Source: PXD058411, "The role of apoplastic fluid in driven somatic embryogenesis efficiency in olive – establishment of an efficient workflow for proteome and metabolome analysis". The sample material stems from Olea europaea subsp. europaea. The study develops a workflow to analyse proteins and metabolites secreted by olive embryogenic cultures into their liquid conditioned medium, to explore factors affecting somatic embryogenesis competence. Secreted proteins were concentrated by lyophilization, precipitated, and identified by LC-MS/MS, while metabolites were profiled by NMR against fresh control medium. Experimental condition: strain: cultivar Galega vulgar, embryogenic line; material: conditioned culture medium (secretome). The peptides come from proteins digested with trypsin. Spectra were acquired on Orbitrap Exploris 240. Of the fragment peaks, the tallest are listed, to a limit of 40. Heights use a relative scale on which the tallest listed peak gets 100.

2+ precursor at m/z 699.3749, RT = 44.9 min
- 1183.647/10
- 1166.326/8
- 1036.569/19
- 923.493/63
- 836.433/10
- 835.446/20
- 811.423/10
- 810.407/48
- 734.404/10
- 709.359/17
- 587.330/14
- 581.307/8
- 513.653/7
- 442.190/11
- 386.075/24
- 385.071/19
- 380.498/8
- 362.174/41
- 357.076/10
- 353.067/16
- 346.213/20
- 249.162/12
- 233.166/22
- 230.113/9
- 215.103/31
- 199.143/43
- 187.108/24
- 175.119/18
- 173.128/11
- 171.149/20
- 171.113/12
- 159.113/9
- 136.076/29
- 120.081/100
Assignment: DVFILTQSGVYR (99%)
Chemical formula: C64H100N16O19; Calculated monoisotopic mass: 1396.7351 Da; Matched intensity: 57%; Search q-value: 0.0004; Observed mass: 1396.735 Da; Order not shown by the fragments: D1-V2, S8-Y11
Marked peaks: 175.119 y1, 581.307 y5, 709.359 y6, 810.407 y7, 923.493 y8, 1036.569 y9, 1183.647 y10, 215.103 b2, 362.174 b3, 187.108 a2, 230.113 TQ internal, 120.081 imm. F, 136.076 imm. Y